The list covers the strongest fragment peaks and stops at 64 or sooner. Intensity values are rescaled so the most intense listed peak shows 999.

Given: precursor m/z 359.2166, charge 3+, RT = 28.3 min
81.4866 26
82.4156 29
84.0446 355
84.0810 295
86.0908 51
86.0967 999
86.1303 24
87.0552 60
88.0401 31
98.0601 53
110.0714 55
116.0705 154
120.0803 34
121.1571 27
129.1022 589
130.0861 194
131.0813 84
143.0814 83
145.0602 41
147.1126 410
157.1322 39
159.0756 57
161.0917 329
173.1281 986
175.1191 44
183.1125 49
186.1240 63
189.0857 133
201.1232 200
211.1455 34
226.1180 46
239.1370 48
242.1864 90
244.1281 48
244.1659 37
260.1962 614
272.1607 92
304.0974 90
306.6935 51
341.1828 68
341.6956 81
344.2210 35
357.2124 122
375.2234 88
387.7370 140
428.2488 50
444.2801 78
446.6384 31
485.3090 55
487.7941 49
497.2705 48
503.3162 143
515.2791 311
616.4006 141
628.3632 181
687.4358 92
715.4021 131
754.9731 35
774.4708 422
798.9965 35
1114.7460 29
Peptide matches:
#1 TSISAIKDIK: 99%
PTMs: none
Elemental formula: C47H86N12O16
Theoretical neutral mass: 1074.6285 Da
Backbone bonds with an ion: 9 of 9
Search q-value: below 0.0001
Precursor neutral mass: 1074.628 Da
Order not shown by the fragments: none
Fragment ions:
| m/z | ion |
|---|---|
| 84.08 | immonium K-17 |
| 86.10 | immonium L/I |
| 88.04 | immonium D |
| 129.10 | y1-18 |
| 130.09 | y1-17 |
| 131.08 | internal SA-28 |
| 147.11 | y1 |
| 159.08 | internal SA |
| 161.09 | a2 |
| 173.13 | internal SI-28 |
| 183.11 | internal SI-18 |
| 189.09 | b2 |
| 201.12 | internal SI |
| 242.19 | y2-18 |
| 244.13 | internal KD |
| 260.20 | y2 |
| 272.16 | internal ISA |
| 344.22 | y6^2+ |
| 357.21 | y3-18 |
| 375.22 | y3 |
| 387.74 | y7^2+ |
| 428.25 | internal AIKD |
| 444.28 | y8^2+ |
| 485.31 | y4-18 |
| 487.79 | y9^2+ |
| 503.32 | y4 |
| 616.40 | y5 |
| 687.44 | y6 |
| 774.47 | y7 |

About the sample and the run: Organism of origin: Maribacter sp. MAR_2009_72. The study asks how particle-associated Maribacter strains degrade laminarin without a canonical polysaccharide utilization locus. Maribacter sp. MAR_2009_72 was grown on limiting casamino acids alone or with added laminarin, glucose or galactose, in triplicate cultures, and whole-cell proteomes were compared. The proteins had been digested by trypsin. The instrument in this experiment was Q Exactive HF; ions were fragmented by HCD.